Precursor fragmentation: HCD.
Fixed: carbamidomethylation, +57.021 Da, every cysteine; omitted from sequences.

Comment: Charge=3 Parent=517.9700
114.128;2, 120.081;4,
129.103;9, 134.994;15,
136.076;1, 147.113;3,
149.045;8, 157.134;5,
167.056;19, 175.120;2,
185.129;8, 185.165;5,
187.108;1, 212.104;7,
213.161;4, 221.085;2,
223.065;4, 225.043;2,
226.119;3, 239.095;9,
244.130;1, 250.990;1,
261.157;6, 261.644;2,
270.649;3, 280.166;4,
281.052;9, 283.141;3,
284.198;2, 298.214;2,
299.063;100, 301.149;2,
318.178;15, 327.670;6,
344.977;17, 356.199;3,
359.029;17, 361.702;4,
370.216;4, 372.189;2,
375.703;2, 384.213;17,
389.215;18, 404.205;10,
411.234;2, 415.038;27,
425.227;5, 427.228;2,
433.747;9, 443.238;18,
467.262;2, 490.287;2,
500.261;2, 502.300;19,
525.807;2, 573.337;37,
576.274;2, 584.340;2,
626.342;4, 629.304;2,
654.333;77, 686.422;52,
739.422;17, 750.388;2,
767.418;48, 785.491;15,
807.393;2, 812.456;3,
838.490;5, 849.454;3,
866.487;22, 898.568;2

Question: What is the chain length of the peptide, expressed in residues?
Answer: Number of residues: 15.

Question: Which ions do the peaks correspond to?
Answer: y1+ at 147.113, y2+ at 261.157, y3+ at 318.178, y4+ at 389.215, y5+ at 502.300, y6+ at 573.337, y7+ at 686.422, y8+ at 785.491, y9+ at 898.568, b4+ at 443.238, b5++ at 270.649, b6+ at 654.333, b6++ at 327.670, b7+ at 767.418, b7++ at 384.213, b8+ at 866.487, b8++ at 433.747, b9++ at 490.287, b10++ at 525.807, y1-H2O+ at 129.103, y2-NH3+ at 244.130, y3-NH3+ at 301.149, y4-NH3+ at 372.189, b4-H2O+ at 425.227, b5-H2O++ at 261.644, b7-NH3+ at 750.388, b7-NH3++ at 375.703, b8-NH3+ at 849.454, a6+ at 626.342, a7+ at 739.422, a8+ at 838.490, internal IA-CO at 157.134, internal IA at 185.129, internal IV-CO at 185.165, internal PN at 212.104, internal IV at 213.161, internal VIA at 284.198, internal IAL at 298.214

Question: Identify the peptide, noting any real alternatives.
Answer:
- RQASPNIVIALAGNK 0.99

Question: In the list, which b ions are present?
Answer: b4, b5, b6, b7, b8, b9 and b10.